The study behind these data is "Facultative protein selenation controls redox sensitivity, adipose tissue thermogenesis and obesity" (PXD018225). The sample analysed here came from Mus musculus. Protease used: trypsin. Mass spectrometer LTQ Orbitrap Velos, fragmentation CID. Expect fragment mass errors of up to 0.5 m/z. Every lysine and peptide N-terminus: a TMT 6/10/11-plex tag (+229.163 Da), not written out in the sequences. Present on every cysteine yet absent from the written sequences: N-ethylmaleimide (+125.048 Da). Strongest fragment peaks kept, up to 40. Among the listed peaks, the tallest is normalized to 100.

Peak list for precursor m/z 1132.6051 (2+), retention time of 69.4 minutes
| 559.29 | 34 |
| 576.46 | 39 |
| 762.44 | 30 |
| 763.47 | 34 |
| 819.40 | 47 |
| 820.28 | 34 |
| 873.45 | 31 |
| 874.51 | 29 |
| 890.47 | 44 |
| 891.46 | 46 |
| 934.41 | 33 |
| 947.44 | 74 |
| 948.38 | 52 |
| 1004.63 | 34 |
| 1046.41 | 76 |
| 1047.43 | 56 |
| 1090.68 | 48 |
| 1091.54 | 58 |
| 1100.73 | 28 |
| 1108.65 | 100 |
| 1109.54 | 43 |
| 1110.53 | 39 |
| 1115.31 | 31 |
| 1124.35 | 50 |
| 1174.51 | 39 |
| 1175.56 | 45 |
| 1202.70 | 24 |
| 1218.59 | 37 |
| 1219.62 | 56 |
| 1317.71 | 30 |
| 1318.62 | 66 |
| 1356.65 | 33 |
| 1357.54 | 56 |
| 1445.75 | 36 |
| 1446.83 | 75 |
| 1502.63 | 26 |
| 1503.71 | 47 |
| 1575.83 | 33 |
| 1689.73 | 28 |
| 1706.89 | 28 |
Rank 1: Q[+0.9840]AEMEGAVQSIQGELSK
ID confidence: 0.90
Modified residues: deamidation on Q1
Formula: C90[13C]8H164N22[15N]2O34S
Precursor mass error: +8.2 ppm
Share of listed intensity explained: 40%
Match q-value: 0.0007
Measured neutral mass: 2263.196 Da
Order not shown by the fragments: Q1-E3, M4-E5, G6-A7, S10-I11, G13-E14, L15-K17
Fragment ions: b3 at 559.29, y3 at 576.46, y5 at 762.44, b5 at 819.40, y6 at 890.47, b7 at 947.44, b7 M+1 at 948.38, b8 at 1046.41, b8 M+1 at 1047.43, y8 at 1090.68, b9 at 1174.51, y9 at 1218.59, y10 at 1317.71, b11-H2O at 1356.65, y12 at 1445.75, b12 at 1502.63